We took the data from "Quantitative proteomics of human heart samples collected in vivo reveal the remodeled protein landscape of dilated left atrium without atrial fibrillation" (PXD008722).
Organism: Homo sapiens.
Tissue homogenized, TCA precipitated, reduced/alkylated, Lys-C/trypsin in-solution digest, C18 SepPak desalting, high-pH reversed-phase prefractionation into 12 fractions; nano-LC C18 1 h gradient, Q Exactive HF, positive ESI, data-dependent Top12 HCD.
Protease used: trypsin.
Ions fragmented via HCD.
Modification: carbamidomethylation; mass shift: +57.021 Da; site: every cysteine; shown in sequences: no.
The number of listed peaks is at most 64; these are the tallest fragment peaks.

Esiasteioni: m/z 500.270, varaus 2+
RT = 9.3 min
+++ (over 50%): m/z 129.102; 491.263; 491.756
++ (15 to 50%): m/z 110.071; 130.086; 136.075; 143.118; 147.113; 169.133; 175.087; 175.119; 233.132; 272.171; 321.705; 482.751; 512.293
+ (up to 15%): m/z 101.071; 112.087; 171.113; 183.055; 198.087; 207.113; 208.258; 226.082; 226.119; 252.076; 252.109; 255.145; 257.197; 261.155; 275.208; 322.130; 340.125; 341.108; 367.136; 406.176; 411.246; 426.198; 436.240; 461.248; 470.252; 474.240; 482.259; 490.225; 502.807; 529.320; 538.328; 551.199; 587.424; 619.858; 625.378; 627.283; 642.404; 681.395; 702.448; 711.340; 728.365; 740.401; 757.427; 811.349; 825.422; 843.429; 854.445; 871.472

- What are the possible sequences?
  QNDLTRPR - firm, 99%

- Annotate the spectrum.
  101.071 [a1]; 112.087 [Imm-R-NH3]; 175.119 [y1]; 226.082 [b2-NH3]; 255.145 [y2-NH3]; 272.171 [y2]; 321.705 [y5²⁺]; 340.125 [b3-H2O]; 341.108 [b3-NH3]; 411.246 [y3-NH3]; 436.240 [y7²⁺]; 491.263 [p-H2O²⁺]; 491.756 [p-NH3²⁺]; 512.293 [y4-NH3]; 529.320 [y4]; 625.378 [y5-NH3]; 642.404 [y5]; 711.340 [b6-NH3]; 728.365 [b6]; 740.401 [y6-NH3]; 757.427 [y6]; 825.422 [b7]; 854.445 [y7-NH3]; 871.472 [y7]

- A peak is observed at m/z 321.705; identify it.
  m/z 321.705 is y5²⁺: the last 5 residues (LTRPR), charge 2+.